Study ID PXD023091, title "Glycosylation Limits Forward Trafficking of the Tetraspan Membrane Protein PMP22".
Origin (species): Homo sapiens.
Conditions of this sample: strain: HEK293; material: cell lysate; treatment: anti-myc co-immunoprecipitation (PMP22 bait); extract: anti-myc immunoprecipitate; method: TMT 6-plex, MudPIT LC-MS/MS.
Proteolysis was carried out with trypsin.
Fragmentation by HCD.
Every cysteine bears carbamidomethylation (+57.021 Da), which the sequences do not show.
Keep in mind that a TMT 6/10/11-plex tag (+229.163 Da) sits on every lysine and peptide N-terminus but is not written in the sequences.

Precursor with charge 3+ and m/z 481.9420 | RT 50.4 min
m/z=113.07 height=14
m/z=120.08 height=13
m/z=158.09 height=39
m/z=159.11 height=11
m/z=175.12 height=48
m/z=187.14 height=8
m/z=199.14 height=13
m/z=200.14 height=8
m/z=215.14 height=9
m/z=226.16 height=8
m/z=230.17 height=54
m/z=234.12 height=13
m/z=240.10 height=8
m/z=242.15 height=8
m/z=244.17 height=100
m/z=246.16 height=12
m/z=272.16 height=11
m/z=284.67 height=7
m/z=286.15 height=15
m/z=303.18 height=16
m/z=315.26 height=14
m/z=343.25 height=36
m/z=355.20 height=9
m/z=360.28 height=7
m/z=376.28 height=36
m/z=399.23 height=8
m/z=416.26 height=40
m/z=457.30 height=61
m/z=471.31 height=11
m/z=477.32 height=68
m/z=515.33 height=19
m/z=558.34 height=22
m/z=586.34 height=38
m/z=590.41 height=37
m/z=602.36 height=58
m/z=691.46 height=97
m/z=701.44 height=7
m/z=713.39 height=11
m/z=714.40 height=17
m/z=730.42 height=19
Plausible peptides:
1) LNEQQSVLQR (near certain)
Modifications: only the fixed ones; Calculated mass: 1442.8044 Da; Error: -0.2 ppm; Protein: Structural maintenance of chromosomes protein 1A (SMC1A, Q14683); Neutral mass: 1442.804 Da; Order not shown by the fragments: none
Ion assignments: [(175.12, "y1"), (303.18, "y2"), (416.26, "y3"), (515.33, "y4"), (602.36, "y5"), (730.42, "y6"), (343.25, "b1"), (457.30, "b2"), (586.34, "b3"), (714.40, "b4"), (158.09, "y1-NH3"), (286.15, "y2-NH3"), (399.23, "y3-NH3"), (713.39, "y6-NH3"), (315.26, "a1"), (558.34, "a3"), (242.15, "int(LQ)"), (230.17, "cleaved tag")]